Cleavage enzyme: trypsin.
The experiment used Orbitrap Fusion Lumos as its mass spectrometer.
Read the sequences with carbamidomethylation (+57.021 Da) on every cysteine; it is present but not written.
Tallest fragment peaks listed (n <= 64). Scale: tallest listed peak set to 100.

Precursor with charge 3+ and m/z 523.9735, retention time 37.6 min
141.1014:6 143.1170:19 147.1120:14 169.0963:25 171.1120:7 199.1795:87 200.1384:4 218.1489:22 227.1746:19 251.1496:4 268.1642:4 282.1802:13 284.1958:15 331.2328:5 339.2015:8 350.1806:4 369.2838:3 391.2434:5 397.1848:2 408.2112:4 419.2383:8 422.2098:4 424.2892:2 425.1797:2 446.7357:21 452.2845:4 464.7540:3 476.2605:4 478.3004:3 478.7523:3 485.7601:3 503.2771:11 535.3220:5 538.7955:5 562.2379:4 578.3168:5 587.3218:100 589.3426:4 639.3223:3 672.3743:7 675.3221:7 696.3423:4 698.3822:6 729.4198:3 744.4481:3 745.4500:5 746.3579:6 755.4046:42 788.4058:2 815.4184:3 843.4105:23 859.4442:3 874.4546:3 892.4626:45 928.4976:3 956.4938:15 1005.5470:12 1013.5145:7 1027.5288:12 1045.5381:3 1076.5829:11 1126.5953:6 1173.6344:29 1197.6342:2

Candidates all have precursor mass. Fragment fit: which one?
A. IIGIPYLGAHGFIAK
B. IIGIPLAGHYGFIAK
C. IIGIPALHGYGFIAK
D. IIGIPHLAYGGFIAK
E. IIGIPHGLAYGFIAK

IIGIPALHGYGFIAK, choice C. In terms of matched b and y ions, the counts are 13 for A, 16 for B, 19 for C, 14 for D and 14 for E.

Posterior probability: 99%
Annotation: 147.1120 is y1 +K; 218.1489 is y2 +A; 331.2328 is y3 +I; 478.3004 is y4 +F; 535.3220 is y5 +G; 268.1642 is y5^2; 698.3822 is y6 +Y; 755.4046 is y7 +G; 892.4626 is y8 +H; 446.7357 is y8^2; 1005.5470 is y9 +L; 503.2771 is y9^2; 1076.5829 is y10 +A; 538.7955 is y10^2; 1173.6344 is y11 +P; 587.3218 is y11^2; 672.3743 is y13^2 +GI; 227.1746 is b2 +II; 284.1958 is b3 +G; 200.1384 is y2-H2O; 199.1795 is a2; 141.1014 is int. PA-CO; 143.1170 is int. IG-CO; 169.0963 is int. PA; 171.1120 is int. IG; 251.1496 is int. LH; 282.1802 is int. IPA; 339.2015 is int. GIPA; 419.2383 is int. PALH; 425.1797 is int. GYGF; 476.2605 is int. PALHG; 639.3223 is int. PALHGY